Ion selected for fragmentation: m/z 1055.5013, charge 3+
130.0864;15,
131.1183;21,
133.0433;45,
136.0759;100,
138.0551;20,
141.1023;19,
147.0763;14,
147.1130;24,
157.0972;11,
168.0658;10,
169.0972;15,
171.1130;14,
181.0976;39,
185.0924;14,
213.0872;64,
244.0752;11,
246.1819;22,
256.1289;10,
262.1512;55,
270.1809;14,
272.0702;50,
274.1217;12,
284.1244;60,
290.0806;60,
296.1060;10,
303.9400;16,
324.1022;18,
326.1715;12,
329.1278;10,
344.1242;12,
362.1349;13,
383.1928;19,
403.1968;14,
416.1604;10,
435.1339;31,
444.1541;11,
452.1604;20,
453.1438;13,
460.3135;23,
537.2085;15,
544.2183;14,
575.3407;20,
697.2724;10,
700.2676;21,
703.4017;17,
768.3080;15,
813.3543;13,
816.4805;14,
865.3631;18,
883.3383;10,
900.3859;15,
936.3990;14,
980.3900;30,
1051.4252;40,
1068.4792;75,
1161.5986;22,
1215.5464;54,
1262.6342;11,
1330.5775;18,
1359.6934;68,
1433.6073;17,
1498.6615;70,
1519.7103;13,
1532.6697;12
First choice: APDAGGC(cam)VHADPDLGVLC(cam)PTGC(cam)QLQDTLVK, probability 0.99
Calculated monoisotopic mass: 3163.4737 Da | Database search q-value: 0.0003 | Source protein: Fibrinogen beta chain (FGB, F6PH38) | Precursor neutral mass: 3163.482 Da
Fragment matches: 130.0864 = y1-NH3 | 133.0433 = Imm-C(cam) | 141.1023 = a2 | 147.1130 = y1 | 169.0972 = b2 | 246.1819 = y2 | 256.1289 = a3 | 270.1809 = int. LGV | 284.1244 = b3 | 326.1715 = int. PDL | 383.1928 = int. PDLG | 416.1604 = int. C(cam)PTG | 460.3135 = y4 | 544.2183 = int. PTGC(cam)Q | 575.3407 = y5 | 703.4017 = y6 | 816.4805 = y7 | 865.3631 = b9 | 936.3990 = b10 | 1051.4252 = b11 | 1161.5986 = y10 | 1262.6342 = y11 | 1359.6934 = y12 | 1433.6073 = b15 | 1519.7103 = y13 | 1532.6697 = b16

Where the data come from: The biological material was derived from Equus caballus. Experimental condition: material: synovial fluid; health: osteochondrosis; extract: ProteoMiner low-abundance protein enrichment, on-bead tryptic digest. Proteolytic enzyme: trypsin. Which instrument? Q Exactive.